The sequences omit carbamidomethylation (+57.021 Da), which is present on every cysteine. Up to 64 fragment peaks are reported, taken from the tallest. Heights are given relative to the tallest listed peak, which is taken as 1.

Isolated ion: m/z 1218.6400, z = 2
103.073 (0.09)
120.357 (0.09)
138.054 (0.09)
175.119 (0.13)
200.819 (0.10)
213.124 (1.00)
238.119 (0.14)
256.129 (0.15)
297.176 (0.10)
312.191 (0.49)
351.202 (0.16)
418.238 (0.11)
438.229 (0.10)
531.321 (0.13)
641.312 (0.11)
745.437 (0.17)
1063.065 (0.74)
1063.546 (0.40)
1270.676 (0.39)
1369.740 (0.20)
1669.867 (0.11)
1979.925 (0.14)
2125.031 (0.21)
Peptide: [+42.0106]-AVVPASLSGQDVGSFAYLTIKDR
Assignment confidence: 0.90
PTMs: acetylation on the N-terminus
Molecular formula: C109H174N28O35
Cleavages seen: 8 of 22
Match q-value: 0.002
From protein: Damage-control phosphatase ARMT1 (ARMT1, Q9H993)
Taxon: Homo sapiens
Observed mass: 2435.265 Da
Residues whose order the peaks leave open: A1-V2, P4-S8, G9-D11, G13-T19, K21-D22
Fragment annotation: [(175.119, "y(1)"), (213.124, "b(2)"), (238.119, "internal PAS-H2O"), (256.129, "internal PAS"), (312.191, "b(3)"), (418.238, "y(3)"), (531.321, "y(4)"), (1063.065, "y(20)(2+)"), (1270.676, "y(11)"), (1369.740, "y(12)"), (1669.867, "y(15)")]

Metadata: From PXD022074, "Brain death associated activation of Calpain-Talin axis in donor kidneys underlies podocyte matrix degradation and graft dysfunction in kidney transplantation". Organism of origin: Homo sapiens. Sample details: run type: fraction series; material: kidney cortex biopsy, pooled; fraction: gel slice 14. The proteins had been digested by trypsin. MS instrument: Q Exactive HF.